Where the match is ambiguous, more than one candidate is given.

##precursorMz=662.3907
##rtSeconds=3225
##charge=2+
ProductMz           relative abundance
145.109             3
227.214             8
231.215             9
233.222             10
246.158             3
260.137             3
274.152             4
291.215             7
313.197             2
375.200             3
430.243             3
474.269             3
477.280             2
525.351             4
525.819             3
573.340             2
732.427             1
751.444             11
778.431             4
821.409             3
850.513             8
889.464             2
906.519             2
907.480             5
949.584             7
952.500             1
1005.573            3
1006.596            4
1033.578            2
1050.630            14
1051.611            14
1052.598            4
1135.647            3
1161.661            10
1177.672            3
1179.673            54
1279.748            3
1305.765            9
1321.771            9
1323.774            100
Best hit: [iTRAQ4plex]-ETVVPELVK[iTRAQ4plex] + a sodium ion in place of a proton (+21.982 Da) (site open)
Reliability: 0.90
From protein: Large ribosomal subunit protein uL5 (rplE, Q5F5T9)
Position in protein: 10-18
What each peak is:
145.109  whole tag
246.158  a1
274.152  b1
291.215  y1
375.200  b2
474.269  b3
525.819  y8++
573.340  b4
751.444  y5
821.409  b6
850.513  y6
949.584  y7
1050.630  y8
1323.774  precursor

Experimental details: Derived from Neisseria gonorrhoeae. For digestion, trypsin was used. The experiment used Q Exactive as its mass spectrometer.